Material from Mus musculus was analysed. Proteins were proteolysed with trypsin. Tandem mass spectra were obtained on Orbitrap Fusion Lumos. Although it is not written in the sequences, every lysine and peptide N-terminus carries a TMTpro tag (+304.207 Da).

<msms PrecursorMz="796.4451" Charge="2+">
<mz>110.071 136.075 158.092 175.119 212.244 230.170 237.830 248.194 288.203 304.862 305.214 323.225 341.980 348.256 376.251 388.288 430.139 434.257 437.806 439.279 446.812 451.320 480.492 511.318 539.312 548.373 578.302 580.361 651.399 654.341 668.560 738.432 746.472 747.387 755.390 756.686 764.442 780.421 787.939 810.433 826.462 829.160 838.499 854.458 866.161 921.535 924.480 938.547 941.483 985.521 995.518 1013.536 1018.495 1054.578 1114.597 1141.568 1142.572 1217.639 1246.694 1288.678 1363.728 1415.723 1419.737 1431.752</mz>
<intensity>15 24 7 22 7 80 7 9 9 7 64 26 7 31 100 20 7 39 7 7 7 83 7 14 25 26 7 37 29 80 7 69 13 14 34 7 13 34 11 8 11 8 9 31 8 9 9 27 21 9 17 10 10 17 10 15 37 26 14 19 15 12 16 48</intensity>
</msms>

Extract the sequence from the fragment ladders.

Precursor m/z 796.4451, charge 2+, neutral mass 1590.876 Da.

The y ions, taken from the C-terminus, build up from water plus a proton (19.018):
y1 451.320: +432.302 = K(+304.21)
y2 580.361: +129.041 = E
y3 651.399: +71.038 = A
y4 738.432: +87.033 = S
y6 938.547: +200.115 = a gap that could be L/I + S, or T + V
What is left from the last y ion to MH+: 653.34 = a gap that could be W + Y, after taking off the terminal +304.21

The b ladder begins at 1.007 (a proton) and is read from the N-terminus:
b1 376.251: +375.244 = A with the terminal +304.21
b2 539.312: +163.061 = Y
b3 654.341: +115.029 = D
b4 755.390: +101.049 = T
b5 854.458: +99.068 = V
b6 941.483: +87.025 = S
b8 1141.568: +200.085 = a gap that could be A + E
Difference between MH+ less water and the last b ion: 432.30 = K(+304.21)

The matched sequence, AYDTVSAEK, has a theoretical mass of 1590.875 Da.

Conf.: confident, 99%
Fragment ions: 451.320 y1, 580.361 y2, 651.399 y3, 738.432 y4, 938.547 y6, 376.251 b1, 539.312 b2, 654.341 b3, 755.390 b4, 854.458 b5, 941.483 b6, 1141.568 b8, 348.256 a1, 511.318 a2, 826.462 a5, 787.939 parent-NH3^2+, 136.075 imm Y, 305.214 whole tag